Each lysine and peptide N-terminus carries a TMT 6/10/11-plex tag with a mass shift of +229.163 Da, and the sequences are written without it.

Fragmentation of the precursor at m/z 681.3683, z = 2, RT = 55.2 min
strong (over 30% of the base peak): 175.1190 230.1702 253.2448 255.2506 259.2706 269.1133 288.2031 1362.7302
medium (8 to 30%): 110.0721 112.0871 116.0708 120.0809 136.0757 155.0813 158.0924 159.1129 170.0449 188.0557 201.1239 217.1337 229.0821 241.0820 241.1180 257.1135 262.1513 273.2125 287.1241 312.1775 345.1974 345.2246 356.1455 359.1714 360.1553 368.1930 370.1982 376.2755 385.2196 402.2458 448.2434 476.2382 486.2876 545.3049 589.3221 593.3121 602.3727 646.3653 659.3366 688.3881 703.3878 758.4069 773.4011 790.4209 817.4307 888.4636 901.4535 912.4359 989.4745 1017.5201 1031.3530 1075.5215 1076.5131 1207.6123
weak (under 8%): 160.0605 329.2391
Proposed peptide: DMLVEAELGR, firm, 99%
Elemental formula: C55[13C]4H101N14[15N]O19S | Theoretical neutral mass: 1360.7223 Da | Matched intensity: 26% | Bond coverage: 8 of 9 | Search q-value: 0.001 | Protein match: Ketose-bisphosphate aldolase class-II family protein (KIW84_010804, A0A9D4YKT7) | Residues: 1223-1232 | Protein's organism: Pisum sativum | Measured neutral mass: 1360.722 Da
What each peak is:
y1: 175.1190
y3: 345.2246
y5: 545.3049
b1: 345.1974
b2: 476.2382
b3: 589.3221
b4: 688.3881
b5: 817.4307
b6: 888.4636
b7: 1017.5201
y1-NH3: 158.0924
a2: 448.2434
imm R-NH3: 112.0871
tag ion: 230.1702

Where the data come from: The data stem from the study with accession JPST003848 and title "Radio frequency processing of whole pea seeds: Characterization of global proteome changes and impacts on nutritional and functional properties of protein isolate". The sample was taken from Lathyrus oleraceus subsp. oleraceus. Recorded for this sample: material: seed protein isolate. Peptides were produced with trypsin as the protease. The peptides were measured on Q Exactive.